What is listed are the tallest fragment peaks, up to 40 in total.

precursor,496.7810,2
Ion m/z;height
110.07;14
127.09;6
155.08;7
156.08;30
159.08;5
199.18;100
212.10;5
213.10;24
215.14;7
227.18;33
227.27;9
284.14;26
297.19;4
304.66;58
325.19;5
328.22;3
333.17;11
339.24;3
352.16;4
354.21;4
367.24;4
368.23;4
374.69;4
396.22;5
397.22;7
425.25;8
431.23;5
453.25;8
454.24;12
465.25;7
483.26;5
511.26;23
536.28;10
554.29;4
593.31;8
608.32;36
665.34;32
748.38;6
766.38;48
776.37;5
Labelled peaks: {"y1 +H": 156.08, "y2 +G": 213.10, "y3 +A": 284.14, "y4 +L": 397.22, "y5 +G": 454.24, "y6 +G": 511.26, "y7 +P": 608.32, "y7++": 304.66, "y8 +G": 665.34, "y8++": 333.17, "y9 +T": 766.38, "b2 +LL": 227.18, "b3 +T": 328.22, "y9-H2O": 748.38, "y9-H2O++": 374.69, "y10-H2O++": 431.23, "b4-H2O": 367.24, "a2": 199.18, "internal GP-CO": 127.09, "internal GP": 155.08, "internal TG": 159.08, "internal GPG": 212.10, "internal LT": 215.14, "internal PGGL": 325.19, "internal PGGLA": 396.22, "internal PGGLAG": 453.25, "immonium H": 110.07}
Peptide: LLTGPGGLAGH
How sure: 0.99
Competing matches: none
Mass error: +2.4 ppm; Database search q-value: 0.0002; Cleavage: one end was not made by the enzyme

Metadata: The protease used was trypsin. Dissociation method: HCD.